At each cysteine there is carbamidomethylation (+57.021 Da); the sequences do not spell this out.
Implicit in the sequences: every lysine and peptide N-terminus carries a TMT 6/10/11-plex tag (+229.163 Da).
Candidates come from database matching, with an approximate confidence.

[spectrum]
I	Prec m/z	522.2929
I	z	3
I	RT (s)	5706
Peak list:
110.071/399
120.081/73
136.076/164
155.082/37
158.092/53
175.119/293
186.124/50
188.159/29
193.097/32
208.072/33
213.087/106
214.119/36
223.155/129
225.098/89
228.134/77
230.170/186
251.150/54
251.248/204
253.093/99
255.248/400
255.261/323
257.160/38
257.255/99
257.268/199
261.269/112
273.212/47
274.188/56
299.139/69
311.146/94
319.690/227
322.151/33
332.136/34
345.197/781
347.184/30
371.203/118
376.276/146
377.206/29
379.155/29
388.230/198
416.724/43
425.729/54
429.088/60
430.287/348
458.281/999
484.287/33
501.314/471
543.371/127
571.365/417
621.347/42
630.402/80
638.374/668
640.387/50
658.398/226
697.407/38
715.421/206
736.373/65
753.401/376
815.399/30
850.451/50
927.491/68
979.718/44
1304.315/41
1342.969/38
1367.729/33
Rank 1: DLLSGPN(deam)HINVR
Confidence: confident, 99%
Other candidates: none
Modified residues: deamidation on N7 | Formula: C65[13C]4H114N19[15N]O21 | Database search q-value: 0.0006 | Source protein: Phosphoglucomutase 1 (A0A3Q2CA10) | Residues: 209-220 | Taxon: Cyprinodon variegatus | Measured neutral mass: 1563.857 Da
Peaks accounted for: 175.119 (y1+), 274.188 (y2+), 388.230 (y3+), 501.314 (y4+), 638.374 (y5+), 319.690 (y5++), 753.401 (y6+), 377.206 (y6++), 850.451 (y7+), 425.729 (y7++), 345.197 (b1+), 458.281 (b2+), 571.365 (b3+), 658.398 (b4+), 715.421 (b5+), 927.491 (b7+), 158.092 (y1-NH3+), 257.160 (y2-NH3+), 371.203 (y3-NH3+), 484.287 (y4-NH3+), 621.347 (y5-NH3+), 736.373 (y6-NH3+), 640.387 (b4-H2O+), 697.407 (b5-H2O+), 430.287 (a2+), 543.371 (a3+), 630.402 (a4+), 155.082 (internal GP), 186.124 (internal NV-CO), 213.087 (internal PN(deam)), 214.119 (internal NV), 223.155 (internal HI-CO), 225.098 (internal N(deam)H-CO), 228.134 (internal IN), 251.150 (internal HI), 253.093 (internal N(deam)H), 110.071 (imm(H)), 230.170 (intact tag)

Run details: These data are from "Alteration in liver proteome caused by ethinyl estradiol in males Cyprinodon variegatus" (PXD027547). The analysed material came from Cyprinodon variegatus. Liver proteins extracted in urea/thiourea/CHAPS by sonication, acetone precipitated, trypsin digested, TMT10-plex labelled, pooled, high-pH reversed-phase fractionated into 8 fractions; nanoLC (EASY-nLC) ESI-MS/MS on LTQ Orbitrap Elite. Cleaved with trypsin. Source instrument: LTQ Orbitrap Elite.